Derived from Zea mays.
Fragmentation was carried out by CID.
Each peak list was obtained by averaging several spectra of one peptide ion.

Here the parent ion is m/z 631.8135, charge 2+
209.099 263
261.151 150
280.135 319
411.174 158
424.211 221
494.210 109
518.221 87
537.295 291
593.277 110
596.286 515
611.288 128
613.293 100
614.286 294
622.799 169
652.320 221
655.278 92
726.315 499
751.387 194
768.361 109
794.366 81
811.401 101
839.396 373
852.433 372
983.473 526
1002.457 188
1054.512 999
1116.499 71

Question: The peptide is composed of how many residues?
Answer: 11 residues in total.

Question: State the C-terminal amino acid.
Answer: That is lysine (K).

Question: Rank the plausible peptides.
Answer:
1. AHAMTVDLYNK 0.99

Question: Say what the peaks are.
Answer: y2 261.151; y3 424.211; y4 537.295; y5 652.320; y6 751.387; y7 852.433; y8 983.473; y9 1054.512; y10^2 596.286; b2 209.099; b3 280.135; b4 411.174; b6 611.288; b7 726.315; b8 839.396; b9 1002.457; b10 1116.499; b5-18 494.210; b6-18 593.277; a8 811.401; precursor-18^2 622.799